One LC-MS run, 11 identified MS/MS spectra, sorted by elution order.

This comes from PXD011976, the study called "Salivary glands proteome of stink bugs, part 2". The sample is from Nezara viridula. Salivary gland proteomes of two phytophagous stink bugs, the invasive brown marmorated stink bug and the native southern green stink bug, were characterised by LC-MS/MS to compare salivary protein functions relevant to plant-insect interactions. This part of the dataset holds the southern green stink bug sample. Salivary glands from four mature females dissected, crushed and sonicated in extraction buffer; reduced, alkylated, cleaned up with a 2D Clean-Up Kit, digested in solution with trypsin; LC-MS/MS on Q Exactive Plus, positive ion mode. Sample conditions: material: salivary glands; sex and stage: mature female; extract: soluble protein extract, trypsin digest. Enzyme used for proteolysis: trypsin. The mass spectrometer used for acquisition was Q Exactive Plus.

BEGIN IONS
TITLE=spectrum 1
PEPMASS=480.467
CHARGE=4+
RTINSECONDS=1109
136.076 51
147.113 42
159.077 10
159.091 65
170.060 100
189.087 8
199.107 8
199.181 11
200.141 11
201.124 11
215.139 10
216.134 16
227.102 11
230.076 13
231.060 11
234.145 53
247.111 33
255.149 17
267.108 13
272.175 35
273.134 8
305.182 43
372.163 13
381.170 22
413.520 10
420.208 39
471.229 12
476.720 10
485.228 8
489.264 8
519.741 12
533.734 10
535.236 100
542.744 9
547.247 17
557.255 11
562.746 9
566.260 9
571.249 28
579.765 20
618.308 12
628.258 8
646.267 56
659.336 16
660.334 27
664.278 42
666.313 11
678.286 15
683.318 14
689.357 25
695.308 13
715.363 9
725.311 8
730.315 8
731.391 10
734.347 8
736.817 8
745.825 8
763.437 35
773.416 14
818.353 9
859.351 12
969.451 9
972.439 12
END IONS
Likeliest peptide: WIEHEKYDGPEDDASK
ID confidence: 99%
Identified fragments: y1 147.113, y2 234.145, y3 305.182, y4 420.208, y5 535.236, y6 664.278, y7(2+) 381.170, y8 818.353, y13(2+) 745.825, b5 695.308, b9(2+) 579.765, y2-18 216.134, y6-18 646.267, y7-18(2+) 372.163, y13-18(2+) 736.817, b7-17 969.451, b7-17(2+) 485.228, b8-17(2+) 542.744, b9-17(2+) 571.249, a2 272.175, internal AS 159.077, internal PE-28 199.107, internal PE 227.102, internal DD 231.060, internal EH 267.108, Y immonium 136.076, W immonium 159.091

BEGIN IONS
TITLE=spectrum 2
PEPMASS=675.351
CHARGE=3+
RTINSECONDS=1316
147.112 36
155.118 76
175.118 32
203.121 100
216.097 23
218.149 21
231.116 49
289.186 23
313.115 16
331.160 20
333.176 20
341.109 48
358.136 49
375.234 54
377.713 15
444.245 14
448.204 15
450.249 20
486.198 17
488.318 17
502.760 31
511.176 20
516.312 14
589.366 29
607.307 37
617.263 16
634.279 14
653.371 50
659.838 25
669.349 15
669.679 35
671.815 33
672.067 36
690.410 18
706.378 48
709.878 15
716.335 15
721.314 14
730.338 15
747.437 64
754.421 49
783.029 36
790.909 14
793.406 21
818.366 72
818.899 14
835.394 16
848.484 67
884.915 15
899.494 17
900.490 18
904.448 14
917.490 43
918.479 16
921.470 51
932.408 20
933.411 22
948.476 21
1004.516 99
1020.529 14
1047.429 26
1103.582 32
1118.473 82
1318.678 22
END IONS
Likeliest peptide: KSDIYVSQVSYTHQVAAK
ID confidence: 99%
Identified fragments: y1 147.112, y2 218.149, y3 289.186, y5 516.312, y6 653.371, y7 754.421, y7(2+) 377.713, y8 917.490, y9 1004.516, y9(2+) 502.760, y10 1103.582, y12 1318.678, y12(2+) 659.838, y14(2+) 790.909, y17(2+) 948.476, b3 331.160, b4 444.245, b5 607.307, b6 706.378, b7 793.406, b8 921.470, b9 1020.529, b14(2+) 818.899, b8-17 904.448, p-18(3+) 669.349, p-17(3+) 669.679

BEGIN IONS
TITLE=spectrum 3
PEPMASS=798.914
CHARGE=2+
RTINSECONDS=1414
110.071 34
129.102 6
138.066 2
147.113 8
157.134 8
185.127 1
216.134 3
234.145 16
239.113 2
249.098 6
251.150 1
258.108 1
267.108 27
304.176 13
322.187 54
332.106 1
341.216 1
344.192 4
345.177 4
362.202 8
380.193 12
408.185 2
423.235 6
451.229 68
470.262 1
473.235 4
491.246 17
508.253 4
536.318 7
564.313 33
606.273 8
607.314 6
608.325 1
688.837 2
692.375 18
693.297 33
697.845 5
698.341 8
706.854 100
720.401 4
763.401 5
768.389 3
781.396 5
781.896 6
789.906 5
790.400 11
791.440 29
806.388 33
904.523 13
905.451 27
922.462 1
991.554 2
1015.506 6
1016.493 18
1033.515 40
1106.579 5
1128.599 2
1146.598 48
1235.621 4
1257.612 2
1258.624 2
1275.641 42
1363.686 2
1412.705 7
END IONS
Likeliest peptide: AIHEIQVISDEQSK
ID confidence: 99%
Identified fragments: y1 147.113, y2 234.145, y3 362.202, y4 491.246, y5 606.273, y6 693.297, y7 806.388, y8 905.451, y9 1033.515, y10 1146.598, y11 1275.641, y12 1412.705, y12(2+) 706.854, y13(2+) 763.401, b2 185.127, b3 322.187, b4 451.229, b5 564.313, b6 692.375, b7 791.440, b8 904.523, b9 991.554, b10 1106.579, b11 1235.621, b12 1363.686, y1-18 129.102, y2-18 216.134, y3-18 344.192, y3-17 345.177, y4-18 473.235, y9-18 1015.506, y9-17 1016.493, y9-18(2+) 508.253, y11-17 1258.624, y12-18(2+) 697.845, y12-17(2+) 698.341, b3-18 304.176, a2 157.134, a4 423.235, a5 536.318, p-18(2+) 789.906, p-17(2+) 790.400, internal HE-28 239.113, internal HE-18 249.098, internal IH 251.150, internal EQ 258.108, internal HE 267.108, internal SDE 332.106, internal IQV 341.216, internal IHE 380.193, internal EIQV 470.262, H immonium 110.071

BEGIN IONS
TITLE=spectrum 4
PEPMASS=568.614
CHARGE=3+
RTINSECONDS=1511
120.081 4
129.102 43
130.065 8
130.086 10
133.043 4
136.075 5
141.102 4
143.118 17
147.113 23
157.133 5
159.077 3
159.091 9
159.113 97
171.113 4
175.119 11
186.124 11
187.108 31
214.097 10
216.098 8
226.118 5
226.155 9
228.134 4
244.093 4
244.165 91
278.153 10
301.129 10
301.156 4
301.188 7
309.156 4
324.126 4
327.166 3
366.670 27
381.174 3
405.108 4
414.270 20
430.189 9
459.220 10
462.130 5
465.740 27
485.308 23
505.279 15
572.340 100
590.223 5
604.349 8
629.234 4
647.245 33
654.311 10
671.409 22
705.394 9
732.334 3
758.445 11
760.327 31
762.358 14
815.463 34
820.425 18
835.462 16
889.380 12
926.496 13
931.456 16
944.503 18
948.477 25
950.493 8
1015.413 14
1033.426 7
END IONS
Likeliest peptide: GKDEC(cam)GIEGSVSAGLPK
ID confidence: 99%
Identified fragments: y1 147.113, y2 244.165, y4 414.270, y5 485.308, y6 572.340, y7 671.409, y8 758.445, y9 815.463, y10 944.503, b2 186.124, b4 430.189, b5 590.223, b6 647.245, b6(2+) 324.126, b7 760.327, b8 889.380, b10 1033.426, y1-18 129.102, y1-17 130.086, y2-18 226.155, y10-18 926.496, b6-18 629.234, b10-18 1015.413, a7 732.334, internal GI-28 143.118, internal SA 159.077, internal SV-28 159.113, internal GI 171.113, internal SV 187.108, internal SAG 216.098, internal DEC(cam) 405.108, internal DEC(cam)G 462.130, C(cam) immonium 133.043

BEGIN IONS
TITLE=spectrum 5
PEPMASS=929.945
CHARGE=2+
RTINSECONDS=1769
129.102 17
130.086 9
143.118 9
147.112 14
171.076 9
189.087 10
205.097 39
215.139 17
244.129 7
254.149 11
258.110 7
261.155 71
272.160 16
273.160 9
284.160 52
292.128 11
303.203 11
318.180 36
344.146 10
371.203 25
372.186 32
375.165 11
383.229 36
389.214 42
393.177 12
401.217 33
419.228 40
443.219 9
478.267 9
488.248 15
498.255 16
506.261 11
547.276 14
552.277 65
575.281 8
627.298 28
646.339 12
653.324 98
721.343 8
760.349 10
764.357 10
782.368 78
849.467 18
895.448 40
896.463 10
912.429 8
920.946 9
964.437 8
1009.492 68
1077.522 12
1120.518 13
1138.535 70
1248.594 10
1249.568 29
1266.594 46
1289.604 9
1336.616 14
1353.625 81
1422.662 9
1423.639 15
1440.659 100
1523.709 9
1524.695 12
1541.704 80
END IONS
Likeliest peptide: FGITSSQENLETYQNK
ID confidence: 99%
Identified fragments: y1 147.112, y2 261.155, y3 389.214, y4 552.277, y5 653.324, y6 782.368, y7 895.448, y8 1009.492, y9 1138.535, y10 1266.594, y11 1353.625, y12 1440.659, y13 1541.704, b2 205.097, b3 318.180, b4 419.228, b5 506.261, b9 964.437, b10 1077.522, y1-18 129.102, y1-17 130.086, y2-17 244.129, y3-18 371.203, y3-17 372.186, y6-18 764.357, y9-18 1120.518, y10-18 1248.594, y10-17 1249.568, y12-17 1423.639, b4-18 401.217, b5-18 488.248, b6-18 575.281, b12-18 1289.604, a5 478.267, p-18(2+) 920.946, internal TS-18 171.076, internal TS 189.087, internal IT 215.139, internal GIT-18 254.149, internal QE 258.110, internal GIT 272.160, internal YQ 292.128, internal TYQ-18 375.165, internal TYQ 393.177

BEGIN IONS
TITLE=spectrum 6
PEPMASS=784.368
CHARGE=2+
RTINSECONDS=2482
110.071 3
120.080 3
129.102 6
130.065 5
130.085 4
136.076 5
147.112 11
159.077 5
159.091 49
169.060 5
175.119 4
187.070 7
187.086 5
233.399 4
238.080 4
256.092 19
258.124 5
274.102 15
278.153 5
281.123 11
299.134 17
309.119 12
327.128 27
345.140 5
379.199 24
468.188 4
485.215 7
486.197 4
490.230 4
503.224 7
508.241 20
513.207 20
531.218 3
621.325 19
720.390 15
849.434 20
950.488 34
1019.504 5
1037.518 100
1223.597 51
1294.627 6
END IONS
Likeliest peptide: EGSAWSTEVLETMK
ID confidence: 99%
Identified fragments: y1 147.112, y2 278.153, y3 379.199, y4 508.241, y5 621.325, y6 720.390, y7 849.434, y8 950.488, y9 1037.518, y10 1223.597, y11 1294.627, b2 187.070, b3 274.102, b4 345.140, b5 531.218, y1-18 129.102, y1-17 130.085, y4-18 490.230, y9-18 1019.504, b2-18 169.060, b3-18 256.092, b4-18 327.128, b5-18 513.207, a2 159.077, a5 503.224, internal AW 258.124, W immonium 159.091

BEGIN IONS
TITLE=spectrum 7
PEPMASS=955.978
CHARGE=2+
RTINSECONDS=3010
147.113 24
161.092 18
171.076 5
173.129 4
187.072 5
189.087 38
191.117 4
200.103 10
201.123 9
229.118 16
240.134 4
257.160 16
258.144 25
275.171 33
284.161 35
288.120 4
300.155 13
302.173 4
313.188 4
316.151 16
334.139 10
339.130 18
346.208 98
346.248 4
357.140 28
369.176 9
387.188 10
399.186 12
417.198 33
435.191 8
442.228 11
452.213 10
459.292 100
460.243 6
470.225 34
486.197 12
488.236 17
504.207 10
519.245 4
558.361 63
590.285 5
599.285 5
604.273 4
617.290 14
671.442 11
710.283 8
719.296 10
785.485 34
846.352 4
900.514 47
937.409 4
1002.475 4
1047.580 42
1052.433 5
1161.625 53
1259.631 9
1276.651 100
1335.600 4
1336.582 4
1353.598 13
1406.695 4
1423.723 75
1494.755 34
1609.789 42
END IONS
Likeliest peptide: TSIDAFDNFDNIVLAQK
ID confidence: 99%
Identified fragments: y1 147.113, y2 275.171, y3 346.208, y4 459.292, y5 558.361, y6 671.442, y7 785.485, y8 900.514, y9 1047.580, y10 1161.625, y11 1276.651, y12 1423.723, y13 1494.755, y14 1609.789, b2 189.087, b3 302.173, b4 417.198, b5 488.236, b12 1353.598, y2-18 257.160, y2-17 258.144, y11-17 1259.631, y12-17 1406.695, b2-18 171.076, b3-18 284.161, b4-18 399.186, b5-18 470.225, b6-18 617.290, b12-17 1336.582, a2 161.092, a5 460.243, internal SI-28 173.129, internal DA 187.072, internal AQ 200.103, internal SI 201.123, internal ID 229.118, internal IDA 300.155, internal LAQ 313.188, internal SID 316.151, internal DAF 334.139, internal SIDA 387.188, internal DNIV 442.228

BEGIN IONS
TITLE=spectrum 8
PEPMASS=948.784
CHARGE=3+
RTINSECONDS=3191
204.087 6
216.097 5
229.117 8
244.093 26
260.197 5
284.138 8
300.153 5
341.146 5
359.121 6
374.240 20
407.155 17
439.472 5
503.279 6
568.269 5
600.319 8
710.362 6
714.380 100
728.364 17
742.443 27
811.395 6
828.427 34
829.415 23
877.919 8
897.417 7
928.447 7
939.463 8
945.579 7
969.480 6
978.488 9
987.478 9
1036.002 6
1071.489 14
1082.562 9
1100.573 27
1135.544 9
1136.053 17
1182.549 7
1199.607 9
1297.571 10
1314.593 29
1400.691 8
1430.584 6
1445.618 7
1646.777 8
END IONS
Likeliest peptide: GPLSMLETTGIVEAMDQDQNPNENIK
ID confidence: 90%
Identified fragments: y2 260.197, y3 374.240, y4 503.279, y6 714.380, y7 828.427, y9 1071.489, y11 1314.593, y12 1445.618, b7 728.364, b8 829.415, b10 987.478, b11 1100.573, y8-17 939.463, y10-17 1182.549, y11-17 1297.571, b7-18 710.362, b8-18 811.395, b10-18 969.480, b11-18 1082.562, internal DQ-28 216.097, internal VE 229.117, internal DQ 244.093, internal VEA 300.153, internal PNE 341.146, internal DQD 359.121, internal PNENI 568.269

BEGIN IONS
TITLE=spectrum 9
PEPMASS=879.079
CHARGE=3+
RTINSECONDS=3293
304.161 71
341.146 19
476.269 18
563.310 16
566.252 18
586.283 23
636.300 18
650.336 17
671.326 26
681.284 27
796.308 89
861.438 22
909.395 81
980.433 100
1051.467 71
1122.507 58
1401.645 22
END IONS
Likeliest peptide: GPSITTNPYEGPGELAAALDDFDER
ID confidence: 90%
Identified fragments: y2 304.161, y4 566.252, y5 681.284, y5(2+) 341.146, y6 796.308, y7 909.395, y8 980.433, y9 1051.467, y10 1122.507

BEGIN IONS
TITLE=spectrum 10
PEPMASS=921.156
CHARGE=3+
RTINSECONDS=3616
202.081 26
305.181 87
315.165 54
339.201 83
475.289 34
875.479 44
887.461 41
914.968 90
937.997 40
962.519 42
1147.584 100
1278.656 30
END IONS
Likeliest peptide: SNLVGM(ox)GIVPLQFLEGQSAESLGLTGK
ID confidence: 90%
Identified fragments: y3 305.181, y5 475.289, y9 875.479, y10 962.519, y12 1147.584, y18(2+) 937.997, b2 202.081, b3 315.165, b9 887.461, internal PLQ 339.201

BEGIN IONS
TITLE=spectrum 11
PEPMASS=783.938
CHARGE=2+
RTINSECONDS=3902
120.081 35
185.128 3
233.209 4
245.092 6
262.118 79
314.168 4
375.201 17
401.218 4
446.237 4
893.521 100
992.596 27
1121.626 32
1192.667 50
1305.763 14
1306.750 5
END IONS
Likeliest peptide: FNIAEVPTFLFLR
ID confidence: 90%
Identified fragments: y7 893.521, y8 992.596, y9 1121.626, y10 1192.667, y11 1305.763, b2 262.118, b3 375.201, b4 446.237, b2-17 245.092, internal IA 185.128, internal IAE 314.168, F immonium 120.081